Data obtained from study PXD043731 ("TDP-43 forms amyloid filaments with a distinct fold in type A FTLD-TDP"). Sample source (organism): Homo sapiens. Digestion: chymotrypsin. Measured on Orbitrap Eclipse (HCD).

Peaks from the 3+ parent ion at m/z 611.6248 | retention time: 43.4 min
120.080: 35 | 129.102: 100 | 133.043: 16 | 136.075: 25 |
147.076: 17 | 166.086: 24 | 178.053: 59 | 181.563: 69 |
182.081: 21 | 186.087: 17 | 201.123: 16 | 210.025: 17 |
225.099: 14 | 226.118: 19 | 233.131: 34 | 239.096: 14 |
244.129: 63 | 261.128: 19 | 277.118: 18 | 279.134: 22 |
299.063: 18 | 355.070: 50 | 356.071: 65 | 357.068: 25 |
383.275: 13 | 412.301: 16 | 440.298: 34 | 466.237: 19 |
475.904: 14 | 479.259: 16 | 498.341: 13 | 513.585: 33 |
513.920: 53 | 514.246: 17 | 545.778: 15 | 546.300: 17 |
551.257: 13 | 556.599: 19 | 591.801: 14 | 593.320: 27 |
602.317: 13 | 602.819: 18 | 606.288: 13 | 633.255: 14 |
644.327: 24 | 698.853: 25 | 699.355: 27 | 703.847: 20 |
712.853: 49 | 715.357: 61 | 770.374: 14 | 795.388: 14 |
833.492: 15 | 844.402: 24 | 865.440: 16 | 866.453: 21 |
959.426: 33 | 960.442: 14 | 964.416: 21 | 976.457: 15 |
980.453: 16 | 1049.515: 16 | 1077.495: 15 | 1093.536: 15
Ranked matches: {"RIAVC(+57.02)DEDKLSHNEF": 0.99}
Modifications: carbamidomethylation on C5; Calculated monoisotopic mass: 1831.8523 Da; Precursor error: +0.1 ppm; Backbone bonds with an ion: 7 of 14; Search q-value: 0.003; From protein: Double C2-like domain-containing protein alpha (DOC2A, Q14183); Taxon: Homo sapiens; Observed mass: 1831.853 Da; Order not fixed by the main ion series: R1-V4, C5-D6, K9-S11, N13-E14
What each peak is: immonium F 120.080, immonium C(cam) 133.043, y1 166.086, y2-18 277.118, a4 412.301, b4 440.298, b10-18^2 591.801, b11^2 644.327, b12-18^2 703.847, b12^2 712.853, b6 715.357, b7 844.402, b8 959.426